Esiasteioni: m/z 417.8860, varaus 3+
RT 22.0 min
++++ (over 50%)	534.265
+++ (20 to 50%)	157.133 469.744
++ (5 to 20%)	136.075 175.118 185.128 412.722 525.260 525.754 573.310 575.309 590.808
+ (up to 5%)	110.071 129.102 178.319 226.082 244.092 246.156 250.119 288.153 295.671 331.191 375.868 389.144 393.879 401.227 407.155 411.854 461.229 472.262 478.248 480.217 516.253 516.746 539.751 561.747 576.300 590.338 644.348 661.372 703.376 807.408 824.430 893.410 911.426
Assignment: AIENYATASRR [99%]
Modifications: none | Chemical formula: C52H86N18O18 | Intensity explained: 85% | Bonds covered: 7 of 10 | Neutral mass: 1250.636 Da | Residues whose order the peaks leave open: T7-R10
Labelled peaks: 534.265: y9(2+) | 157.133: a2 | 469.744: y8(2+) | 525.260: y9-H2O(2+) | 590.808: y10(2+) | 412.722: y7(2+) | 573.310: y5-NH3 | 525.754: y9-NH3(2+) | 175.118: y1 | 185.128: b2 | 136.075: imm(Y) | 644.348: y6-NH3 | 244.092: EN internal | 331.191: y6(2+) | 590.338: y5 | 295.671: y5(2+) | 472.262: y4-NH3 | 661.372: y6 | 807.408: y7-NH3 | 461.229: y8-NH3(2+) | 389.144: ENY-H2O internal | 226.082: EN-H2O internal | 407.155: ENY internal | 401.227: y3-NH3 | 824.430: y7

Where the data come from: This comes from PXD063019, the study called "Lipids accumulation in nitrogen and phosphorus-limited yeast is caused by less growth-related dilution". Species listed for the study: Yarrowia lipolytica and Rhodotorula toruloides. Recorded for this sample: strain: IFO0880; material: cells; method: label-free data-dependent acquisition, Orbitrap Fusion Lumos. The protein sample was treated with trypsin for digestion. The technique used to fragment the peptides was HCD.